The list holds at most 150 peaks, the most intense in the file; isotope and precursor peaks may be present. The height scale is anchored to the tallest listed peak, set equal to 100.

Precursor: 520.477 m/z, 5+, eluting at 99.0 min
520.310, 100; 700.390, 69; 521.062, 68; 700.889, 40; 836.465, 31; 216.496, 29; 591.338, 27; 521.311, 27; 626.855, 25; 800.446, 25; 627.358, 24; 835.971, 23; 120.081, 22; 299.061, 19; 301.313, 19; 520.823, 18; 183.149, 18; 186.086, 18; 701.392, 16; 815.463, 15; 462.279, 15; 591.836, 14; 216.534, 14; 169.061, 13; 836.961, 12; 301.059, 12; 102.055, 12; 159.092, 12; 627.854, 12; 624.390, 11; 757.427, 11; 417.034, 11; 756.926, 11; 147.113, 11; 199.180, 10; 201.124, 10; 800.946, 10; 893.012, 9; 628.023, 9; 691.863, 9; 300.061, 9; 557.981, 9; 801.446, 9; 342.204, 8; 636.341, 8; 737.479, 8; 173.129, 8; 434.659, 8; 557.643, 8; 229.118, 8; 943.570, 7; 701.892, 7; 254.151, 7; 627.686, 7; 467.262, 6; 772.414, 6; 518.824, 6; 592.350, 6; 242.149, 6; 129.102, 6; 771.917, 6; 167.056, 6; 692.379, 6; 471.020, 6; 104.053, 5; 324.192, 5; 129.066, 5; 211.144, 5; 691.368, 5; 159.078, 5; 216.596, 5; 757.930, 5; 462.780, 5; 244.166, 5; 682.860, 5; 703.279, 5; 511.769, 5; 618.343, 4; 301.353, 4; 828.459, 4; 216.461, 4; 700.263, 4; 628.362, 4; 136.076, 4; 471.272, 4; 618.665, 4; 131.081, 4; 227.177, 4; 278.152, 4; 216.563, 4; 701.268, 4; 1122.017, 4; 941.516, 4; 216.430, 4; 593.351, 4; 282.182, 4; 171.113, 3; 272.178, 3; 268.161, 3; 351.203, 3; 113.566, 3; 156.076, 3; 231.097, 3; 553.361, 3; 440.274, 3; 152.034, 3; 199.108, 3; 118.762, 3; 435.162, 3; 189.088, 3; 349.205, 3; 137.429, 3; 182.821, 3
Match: GQETSTNPIASIFAWSRGLAHRAK (confidence 90%)
Mods: none
Formula: C114H180N36O34
Calculated monoisotopic mass: 2597.3463 Da
Matched intensity: 38%
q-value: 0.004
Source protein: Isocitrate dehydrogenase [NADP] cytoplasmic (Idh1, O88844)
Measured neutral mass: 2597.349 Da
Assigned peaks:
700.390  y(12)++
700.889  y(12)++ 13C
591.338  y(10)++
626.855  y(11)++
800.446  y(14)++
627.358  y(11)++ 13C
835.971  y(15)++
120.081  immonium F
186.086  b(2)
701.392  y(12)++ 13C2
591.836  y(10)++ 13C
169.061  b(2)-NH3
102.055  immonium E
159.092  immonium W
757.427  y(13)++ 13C
756.926  y(13)++
147.113  y(1)
201.124  y(2)-NH3
800.946  y(14)++ 13C
691.863  y(12)-NH3++
557.981  y(15)+++ 13C
801.446  y(14)++ 13C2
557.643  y(15)+++
701.892  y(12)++ 13C3
467.262  y(12)+++
242.149  int(GLA)
129.102  y(1)-H2O
757.930  y(13)++ 13C2
618.343  y(11)-NH3++
282.182  int(PIA)
Further peaks fit a co-eluting peptide: EVLLDEDDDLWIALRHK (4+), giving b(2) 229.118, b(3) 342.204, y(3) 440.274, y(4) 553.361, y(5) 624.390, y(6) 737.479

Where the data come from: This sample is of Mus musculus origin. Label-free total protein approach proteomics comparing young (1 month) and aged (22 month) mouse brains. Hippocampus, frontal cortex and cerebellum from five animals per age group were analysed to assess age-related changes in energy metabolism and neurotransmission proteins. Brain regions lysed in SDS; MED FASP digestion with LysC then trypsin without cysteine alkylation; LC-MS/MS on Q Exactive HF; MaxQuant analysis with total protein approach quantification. Recorded for this sample: strain: C57BL/10J; extract: SDS lysate, MED FASP LysC and trypsin digest. Proteins were digested with trypsin. Mass spectrometer Q Exactive HF, fragmentation HCD.